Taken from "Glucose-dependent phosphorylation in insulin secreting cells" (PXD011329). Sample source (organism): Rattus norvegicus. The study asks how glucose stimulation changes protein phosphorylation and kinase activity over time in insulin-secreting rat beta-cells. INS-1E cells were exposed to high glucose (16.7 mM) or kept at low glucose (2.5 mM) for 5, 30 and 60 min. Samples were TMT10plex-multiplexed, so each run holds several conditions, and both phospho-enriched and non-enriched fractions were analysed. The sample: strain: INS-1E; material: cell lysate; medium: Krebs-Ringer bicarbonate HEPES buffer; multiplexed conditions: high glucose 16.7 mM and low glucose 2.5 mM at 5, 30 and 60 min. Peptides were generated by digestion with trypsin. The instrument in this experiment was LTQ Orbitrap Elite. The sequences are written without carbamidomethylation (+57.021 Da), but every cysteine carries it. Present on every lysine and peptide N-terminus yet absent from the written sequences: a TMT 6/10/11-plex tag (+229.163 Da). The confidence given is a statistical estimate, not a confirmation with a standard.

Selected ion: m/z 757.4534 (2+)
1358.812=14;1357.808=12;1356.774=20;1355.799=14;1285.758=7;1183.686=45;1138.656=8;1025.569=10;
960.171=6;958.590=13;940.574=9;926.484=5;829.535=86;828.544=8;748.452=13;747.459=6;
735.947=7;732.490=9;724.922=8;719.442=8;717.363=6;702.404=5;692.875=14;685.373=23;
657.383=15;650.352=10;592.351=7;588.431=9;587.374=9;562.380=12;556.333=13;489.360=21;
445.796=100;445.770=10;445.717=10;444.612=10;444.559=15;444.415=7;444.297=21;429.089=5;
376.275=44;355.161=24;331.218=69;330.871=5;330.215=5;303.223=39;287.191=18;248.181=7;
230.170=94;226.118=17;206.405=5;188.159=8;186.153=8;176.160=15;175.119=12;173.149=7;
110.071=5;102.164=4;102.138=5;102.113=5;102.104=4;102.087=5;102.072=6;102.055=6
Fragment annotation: 102.055 (E immonium); 230.170 (cleaved tag); 303.223 (a1); 331.218 (b1); 355.161 (internal PQE); 376.275 (y1); 489.360 (y2); 556.333 (b3); 588.431 (y3); 592.351 (y9^2+); 657.383 (a4); 685.373 (b4); 732.490 (y5); 748.452 (p-18^2+); 829.535 (y6); 926.484 (b7); 940.574 (y7-18); 958.590 (y7); 1183.686 (y9)
Peptide: TPQEPGSVLK
Match confidence: confident
Calculated monoisotopic mass: 1512.8917 Da
Matched intensity: 52%